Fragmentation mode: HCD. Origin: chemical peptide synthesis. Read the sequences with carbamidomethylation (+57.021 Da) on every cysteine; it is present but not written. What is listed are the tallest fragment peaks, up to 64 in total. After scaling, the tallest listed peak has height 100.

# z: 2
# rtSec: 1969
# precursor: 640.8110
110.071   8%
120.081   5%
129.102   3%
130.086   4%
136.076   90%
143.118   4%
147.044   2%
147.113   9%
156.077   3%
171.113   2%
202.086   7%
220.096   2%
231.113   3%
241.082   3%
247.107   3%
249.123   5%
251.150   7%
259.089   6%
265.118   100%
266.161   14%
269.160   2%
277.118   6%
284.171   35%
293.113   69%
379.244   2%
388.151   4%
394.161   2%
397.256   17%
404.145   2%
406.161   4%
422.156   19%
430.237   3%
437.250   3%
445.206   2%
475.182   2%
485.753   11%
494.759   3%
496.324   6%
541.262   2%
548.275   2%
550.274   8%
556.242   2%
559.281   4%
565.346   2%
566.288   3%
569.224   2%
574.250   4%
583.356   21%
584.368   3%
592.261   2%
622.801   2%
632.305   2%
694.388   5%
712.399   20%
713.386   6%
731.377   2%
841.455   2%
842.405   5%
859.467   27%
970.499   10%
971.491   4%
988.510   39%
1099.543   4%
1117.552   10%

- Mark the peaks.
  147.113 y1, 284.171 y2, 397.256 y3, 496.324 y4, 583.356 y5, 712.399 y6, 859.467 y7, 430.237 y7++, 988.510 y8, 494.759 y8++, 1117.552 y9, 559.281 y9++, 293.113 b2, 422.156 b3, 569.224 b4, 129.102 y1-H2O, 130.086 y1-NH3, 266.161 y2-H2O, 379.244 y3-H2O, 565.346 y5-H2O, 694.388 y6-H2O, 841.455 y7-H2O, 970.499 y8-H2O, 971.491 y8-NH3, 485.753 y8-H2O++, 1099.543 y9-H2O, 550.274 y9-H2O++, 404.145 b3-H2O, 265.118 a2, 394.161 a3, 632.305 precursor-NH3++, 249.123 internal EF-CO, 251.150 internal LH, 277.118 internal EF, 388.151 internal EEF-H2O, 406.161 internal EEF, 437.250 internal SVLH, 110.071 Imm-H, 120.081 Imm-F, 136.076 Imm-Y

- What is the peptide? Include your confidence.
  YEEFESVLHK
Confidence: 99%
Alternatives: none in contention

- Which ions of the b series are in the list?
  b2, b3 and b4.

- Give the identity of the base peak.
  Assignment for m/z 265.118: a2, i.e. the first 2 residues (YE), charge 1+, minus CO.